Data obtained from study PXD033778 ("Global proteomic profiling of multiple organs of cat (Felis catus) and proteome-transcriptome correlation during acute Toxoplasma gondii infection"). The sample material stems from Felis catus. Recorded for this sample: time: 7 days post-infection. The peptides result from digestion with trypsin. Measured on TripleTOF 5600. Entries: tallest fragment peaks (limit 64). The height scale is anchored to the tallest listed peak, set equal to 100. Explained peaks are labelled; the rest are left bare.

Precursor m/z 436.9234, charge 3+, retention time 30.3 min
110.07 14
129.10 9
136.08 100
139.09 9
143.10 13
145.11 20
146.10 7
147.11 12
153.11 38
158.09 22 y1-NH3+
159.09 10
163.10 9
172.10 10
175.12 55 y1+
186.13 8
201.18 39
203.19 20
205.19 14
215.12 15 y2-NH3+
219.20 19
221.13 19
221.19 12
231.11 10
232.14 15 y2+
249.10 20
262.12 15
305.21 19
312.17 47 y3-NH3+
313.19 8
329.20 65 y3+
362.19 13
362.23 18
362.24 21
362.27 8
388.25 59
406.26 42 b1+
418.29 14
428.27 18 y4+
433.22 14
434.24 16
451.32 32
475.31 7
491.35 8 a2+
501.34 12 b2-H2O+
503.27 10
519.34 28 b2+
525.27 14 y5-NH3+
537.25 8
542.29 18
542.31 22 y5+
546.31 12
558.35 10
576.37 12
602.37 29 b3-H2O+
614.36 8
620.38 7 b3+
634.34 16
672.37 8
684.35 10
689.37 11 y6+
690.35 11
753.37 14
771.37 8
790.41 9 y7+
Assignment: (+304.21)-TLTFNVPGR
Confidence in the match: confident
Modified residues: an iTRAQ 8-plex tag on the N-terminus | Molecular formula: C52[13C]7H97N16[15N]O16 | Calculated mass: 1307.7504 Da | Mass error: -1.6 ppm | Share of listed intensity explained: 34% | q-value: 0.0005 | Protein's organism: Felis catus | Precursor neutral mass: 1307.748 Da | Order taken from the database: none